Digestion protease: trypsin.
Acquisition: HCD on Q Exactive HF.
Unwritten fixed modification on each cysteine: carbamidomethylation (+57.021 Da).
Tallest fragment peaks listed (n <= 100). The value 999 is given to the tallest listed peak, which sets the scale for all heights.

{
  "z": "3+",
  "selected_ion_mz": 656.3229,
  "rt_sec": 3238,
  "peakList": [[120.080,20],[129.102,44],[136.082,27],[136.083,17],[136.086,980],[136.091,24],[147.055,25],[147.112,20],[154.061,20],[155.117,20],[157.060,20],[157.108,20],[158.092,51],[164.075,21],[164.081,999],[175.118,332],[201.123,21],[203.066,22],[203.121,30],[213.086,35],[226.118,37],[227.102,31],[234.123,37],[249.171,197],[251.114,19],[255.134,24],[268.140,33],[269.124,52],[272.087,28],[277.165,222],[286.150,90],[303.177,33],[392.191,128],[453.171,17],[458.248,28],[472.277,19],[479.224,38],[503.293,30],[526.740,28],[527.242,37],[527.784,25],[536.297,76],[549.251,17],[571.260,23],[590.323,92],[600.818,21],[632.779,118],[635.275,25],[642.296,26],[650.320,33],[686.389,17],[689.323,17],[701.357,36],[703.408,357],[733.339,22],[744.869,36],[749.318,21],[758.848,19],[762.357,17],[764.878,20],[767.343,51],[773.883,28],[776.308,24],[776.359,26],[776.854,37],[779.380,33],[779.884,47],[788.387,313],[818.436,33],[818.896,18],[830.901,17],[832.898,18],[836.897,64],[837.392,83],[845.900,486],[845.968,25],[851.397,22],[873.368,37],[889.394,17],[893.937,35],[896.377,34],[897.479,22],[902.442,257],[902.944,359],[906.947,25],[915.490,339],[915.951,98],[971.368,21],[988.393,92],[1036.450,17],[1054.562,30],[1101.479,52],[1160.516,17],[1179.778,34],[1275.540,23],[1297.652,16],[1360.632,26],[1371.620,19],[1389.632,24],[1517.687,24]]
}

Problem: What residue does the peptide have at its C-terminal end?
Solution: Arginine, symbol R.

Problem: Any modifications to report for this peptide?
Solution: Yes. Mods: an acetaldehyde adduct on the N-terminus.

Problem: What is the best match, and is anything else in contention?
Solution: [+26.0157]-HLDSSSNERPDISSIQR
Chance of being right: 85%
Runners-up: none of these 15%

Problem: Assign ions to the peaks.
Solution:
m/z 136.086: a1
m/z 157.108: y1-H2O
m/z 158.092: y1-NH3
m/z 164.081: b1
m/z 175.118: y1
m/z 201.123: int(IS)
m/z 203.066: int(DS)
m/z 213.086: int(PD)
m/z 249.171: a2
m/z 277.165: b2
m/z 286.150: y2-NH3
m/z 303.177: y2
m/z 392.191: b3
m/z 458.248: y8++
m/z 479.224: b4
m/z 503.293: y4
m/z 526.740: b9++
m/z 527.242: b9++ 13C
m/z 527.784: y9-NH3++
m/z 536.297: y9++
m/z 590.323: y5
m/z 600.818: y10++
m/z 632.779: b11++
m/z 635.275: b6-H2O
m/z 650.320: p-H2O+++
m/z 686.389: y6-NH3
m/z 689.323: b12++
m/z 701.357: y12++
m/z 703.408: y6
m/z 744.869: y13++
m/z 749.318: b7-H2O
m/z 776.359: b14++
m/z 776.854: b14++ 13C
m/z 779.380: y14-H2O++
m/z 779.884: y14-H2O++ 13C
m/z 788.387: y14++
m/z 818.436: y7
m/z 832.898: b15++
m/z 836.897: y15-H2O++
m/z 837.392: y15-NH3++
m/z 845.900: y15++
m/z 893.937: y16-NH3++
m/z 896.377: b8
m/z 897.479: y8-H2O
m/z 902.442: y16++
m/z 902.944: y16++ 13C
m/z 915.490: y8
m/z 1054.562: y9-NH3
m/z 1297.652: y11-NH3

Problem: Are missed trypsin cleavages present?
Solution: No.

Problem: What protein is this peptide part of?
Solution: Cytosolic purine 5'-nucleotidase (NT5C2, P49902), residues 405 to 421.

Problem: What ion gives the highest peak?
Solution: That's b1 at m/z 164.081, in other words the first residue (H), charge 1+.

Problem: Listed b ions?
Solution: b1, b2, b3, b4, b8, b9, b11, b12, b14 and b15.